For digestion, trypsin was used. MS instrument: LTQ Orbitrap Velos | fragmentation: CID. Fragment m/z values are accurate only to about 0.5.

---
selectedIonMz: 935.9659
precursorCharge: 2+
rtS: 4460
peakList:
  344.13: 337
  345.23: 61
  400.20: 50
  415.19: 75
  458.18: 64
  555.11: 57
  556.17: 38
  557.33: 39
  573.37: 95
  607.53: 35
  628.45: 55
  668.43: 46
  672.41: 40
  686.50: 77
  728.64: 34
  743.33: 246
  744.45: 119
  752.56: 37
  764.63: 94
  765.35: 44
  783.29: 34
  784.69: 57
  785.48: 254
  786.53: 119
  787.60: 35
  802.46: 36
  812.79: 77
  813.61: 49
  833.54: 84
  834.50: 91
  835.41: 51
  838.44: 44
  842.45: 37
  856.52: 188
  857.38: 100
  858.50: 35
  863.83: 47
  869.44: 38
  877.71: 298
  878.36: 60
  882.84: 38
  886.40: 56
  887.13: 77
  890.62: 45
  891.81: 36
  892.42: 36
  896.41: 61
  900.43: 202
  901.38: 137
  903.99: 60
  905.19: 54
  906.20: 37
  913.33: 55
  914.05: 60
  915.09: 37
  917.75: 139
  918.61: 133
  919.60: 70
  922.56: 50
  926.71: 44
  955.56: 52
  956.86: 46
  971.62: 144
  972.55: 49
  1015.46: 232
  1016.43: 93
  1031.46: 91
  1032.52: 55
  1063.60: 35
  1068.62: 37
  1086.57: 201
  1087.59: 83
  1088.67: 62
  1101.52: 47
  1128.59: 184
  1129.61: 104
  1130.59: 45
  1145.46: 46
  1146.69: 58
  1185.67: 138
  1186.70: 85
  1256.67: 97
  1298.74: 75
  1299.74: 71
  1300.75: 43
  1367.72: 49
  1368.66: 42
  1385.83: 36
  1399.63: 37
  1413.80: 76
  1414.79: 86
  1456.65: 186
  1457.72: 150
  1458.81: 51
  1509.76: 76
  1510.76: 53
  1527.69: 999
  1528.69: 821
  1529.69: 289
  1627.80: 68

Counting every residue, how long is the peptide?
Number of residues: 17.

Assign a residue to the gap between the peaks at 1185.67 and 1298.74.
That is a gap of 113.07, so it matches leucine or isoleucine (L/I) (residue mass 113.08).

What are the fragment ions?
344.13 y3, 415.19 y4, 458.18 b4, 573.37 b5, 668.43 b6-H2O, 686.50 b6, 743.33 y7, 744.45 y7 isotope, 785.48 b7, 786.53 b7 isotope, 838.44 y8-H2O, 856.52 y8, 857.38 y8 isotope, 877.71 b16++, 900.43 b8, 901.38 b8 isotope, 971.62 y9, 972.55 y9 isotope, 1015.46 b9, 1016.43 b9 isotope, 1068.62 y10-H2O, 1086.57 y10, 1087.59 y10 isotope, 1128.59 b10, 1129.61 b10 isotope, 1185.67 y11, 1186.70 y11 isotope, 1256.67 b11, 1298.74 y12, 1299.74 y12 isotope, 1367.72 b12-H2O, 1385.83 b12, 1413.80 y13, 1456.65 b13, 1457.72 b13 isotope, 1509.76 b14-H2O, 1527.69 b14, 1627.80 y15

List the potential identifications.
KDVDDLVDDIKEAAPEV
Estimated probability: 0.99